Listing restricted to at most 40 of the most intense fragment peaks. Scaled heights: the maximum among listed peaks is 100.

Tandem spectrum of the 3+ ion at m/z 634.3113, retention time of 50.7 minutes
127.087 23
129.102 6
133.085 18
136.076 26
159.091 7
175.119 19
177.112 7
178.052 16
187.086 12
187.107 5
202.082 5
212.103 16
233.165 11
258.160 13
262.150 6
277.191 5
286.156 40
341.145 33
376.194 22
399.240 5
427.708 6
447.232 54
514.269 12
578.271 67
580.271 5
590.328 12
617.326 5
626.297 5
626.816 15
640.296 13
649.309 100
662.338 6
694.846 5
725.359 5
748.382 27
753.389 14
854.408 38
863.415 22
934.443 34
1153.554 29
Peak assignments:
y1	175.119
y2	262.150
y3	376.194
y4	447.232
y5	578.271
y6	649.309
y7	748.382
y8	863.415
y9	934.443
b2	286.156
b3	399.240
b4	514.269
b6	725.359
b7	854.408
b10	1153.554
y11-NH3^2+	580.271
a2	258.160
int(NS)	202.082
int(PN)	212.103
int(PNE)	341.145
int(PNEIAD)	640.296
W immonium	159.091
Call: VWIDPNEIADVAMANSR (confidence 0.99)
Monoisotopic mass: 1899.9149 Da | Precursor error: -1.5 ppm | Intensity explained: 74% | Backbone bonds with an ion: 14 of 16 | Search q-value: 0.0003 | Protein: Large ribosomal subunit protein eL19 (rpl19, P14329) | Measured neutral mass: 1899.912 Da

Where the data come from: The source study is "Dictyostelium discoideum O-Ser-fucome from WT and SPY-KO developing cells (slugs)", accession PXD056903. Sampled organism(s): Dictyostelium discoideum. Sample conditions: strain: AX3; genotype: wild type; treatment: immunoprecipitation with anti-O-Ser-fucose antibody; extract: anti-FOS immunoprecipitate. Proteins were cut into peptides with trypsin. Recorded with HCD fragmentation (instrument: Q Exactive Plus).